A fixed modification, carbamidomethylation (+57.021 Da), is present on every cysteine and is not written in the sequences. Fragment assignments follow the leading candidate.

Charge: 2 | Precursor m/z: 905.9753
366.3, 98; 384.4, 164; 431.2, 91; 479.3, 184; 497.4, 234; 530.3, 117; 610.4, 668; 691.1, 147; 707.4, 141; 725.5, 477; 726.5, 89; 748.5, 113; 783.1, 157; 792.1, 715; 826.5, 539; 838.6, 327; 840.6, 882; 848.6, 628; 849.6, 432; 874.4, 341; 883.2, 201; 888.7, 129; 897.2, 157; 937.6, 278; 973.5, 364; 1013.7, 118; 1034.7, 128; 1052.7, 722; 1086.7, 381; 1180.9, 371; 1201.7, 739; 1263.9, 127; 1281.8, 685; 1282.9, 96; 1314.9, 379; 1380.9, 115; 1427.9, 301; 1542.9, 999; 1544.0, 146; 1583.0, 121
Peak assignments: y3+ +DHL = 384.4; y4+ +L = 497.4; y5+ +I = 610.4; y6+ +D = 725.5; y7+ +I = 838.6; y8+ +V = 937.6; y9+ +D = 1052.7; y10+ +K = 1180.9; y11+ +T = 1281.8; y12+ +V = 1380.9; y12++ = 691.1; y13++ +D = 748.5; y14+ +S = 1583.0; y14++ = 792.1; y15++ +I = 848.6; b4+ = 431.2; b5+ +V = 530.3; b8+ +TKD = 874.4; b9+ +V = 973.5; b10+ +I = 1086.7; b11+ +D = 1201.7; b12+ +I = 1314.9; b13+ +L = 1427.9; b14+ +D = 1542.9; b15++ +H = 840.6; y3-H2O+ = 366.3; y4-H2O+ = 479.3; y6-H2O+ = 707.4; y9-H2O+ = 1034.7; y11-H2O+ = 1263.9; y14-H2O++ = 783.1; precursor-H2O++ = 897.2; y6+ iso1 = 726.5; y11+ iso1 = 1282.9; b14+ iso1 = 1544.0
Call: DISDVTKDVIDILDHL
Estimated probability: 99%
Not ruled out: nothing close
PTMs: none; Elemental formula: C79H131N19O29; Monoisotopic mass: 1809.9360 Da; Intensity explained: 89%; Cleavages seen: 15 of 15; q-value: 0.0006; From protein: Adenylate kinase (adk, P65201); Taxon: Staphylococcus aureus; Order not shown by the fragments: none

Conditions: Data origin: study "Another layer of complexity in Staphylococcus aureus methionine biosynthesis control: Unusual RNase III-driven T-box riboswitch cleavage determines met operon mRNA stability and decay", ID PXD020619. Taxon: Staphylococcus aureus subsp. aureus str. Newman. The study examines how a T-box riboswitch and RNase III/RNase J-mediated RNA decay control the methionine biosynthesis operon metICFE-mdh in Staphylococcus aureus. For proteomics, bacteria grown in chemically defined medium without methionine were given methionine and sampled over time, both for label-free protein quantification and for protein half-life determination by a SILAC-style heavy/light arginine and lysine medium switch. Enzyme: trypsin. Low-resolution MS/MS; allow 0.5 m/z on fragment masses.